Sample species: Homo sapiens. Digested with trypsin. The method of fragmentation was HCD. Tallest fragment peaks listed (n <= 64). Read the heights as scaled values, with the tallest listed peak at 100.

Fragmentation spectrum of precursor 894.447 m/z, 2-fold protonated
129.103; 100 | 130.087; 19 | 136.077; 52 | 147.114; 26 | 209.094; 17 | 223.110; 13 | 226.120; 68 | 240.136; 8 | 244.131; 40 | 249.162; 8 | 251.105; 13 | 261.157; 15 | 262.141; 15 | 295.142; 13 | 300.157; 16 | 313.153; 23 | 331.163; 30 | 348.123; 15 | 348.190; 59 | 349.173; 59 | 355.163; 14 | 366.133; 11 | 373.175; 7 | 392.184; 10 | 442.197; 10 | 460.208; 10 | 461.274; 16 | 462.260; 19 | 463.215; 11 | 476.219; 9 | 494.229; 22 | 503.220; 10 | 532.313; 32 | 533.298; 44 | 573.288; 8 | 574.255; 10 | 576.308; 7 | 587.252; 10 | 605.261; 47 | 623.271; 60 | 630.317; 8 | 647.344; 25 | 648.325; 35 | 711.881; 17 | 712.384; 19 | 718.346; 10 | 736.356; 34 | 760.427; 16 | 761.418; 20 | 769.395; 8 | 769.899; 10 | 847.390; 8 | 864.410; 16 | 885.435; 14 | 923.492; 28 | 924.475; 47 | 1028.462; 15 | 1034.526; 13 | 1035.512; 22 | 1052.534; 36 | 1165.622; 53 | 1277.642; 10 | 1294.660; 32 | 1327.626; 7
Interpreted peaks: y1+ (147.114), y2+ (262.141), y3+ (349.173), y4+ (462.260), y5+ (533.298), y6+ (648.325), y7+ (761.418), y8+ (924.475), y9+ (1052.534), y10+ (1165.622), y11+ (1294.660), y12++ (711.881), y13++ (769.395), b2+ (251.105), b3+ (366.133), b4+ (494.229), b5+ (623.271), b6+ (736.356), b7+ (864.410), y1-H2O+ (129.103), y1-NH3+ (130.087), y2-H2O+ (244.131), y3-H2O+ (331.163), y6-H2O+ (630.317), y9-H2O+ (1034.526), y9-NH3+ (1035.512), y11-NH3+ (1277.642), b3-H2O+ (348.123), b4-H2O+ (476.219), b5-H2O+ (605.261), b6-H2O+ (718.346), b7-NH3+ (847.390), a2+ (223.110), precursor-H2O++ (885.435), int IDA (300.157), int DKE-H2O (355.163), int DKE (373.175), int YID (392.184), int SDKE (460.208), imm(Y) (136.077), y12++ 13C (712.384), y13++ 13C (769.899)
Ranked matches:
1) YSDKELQYIDAISN(+0.98)K: 0.65
2) YSDKELQ(+0.98)YIDAISNK: 0.35
Measured neutral mass: 1786.879 Da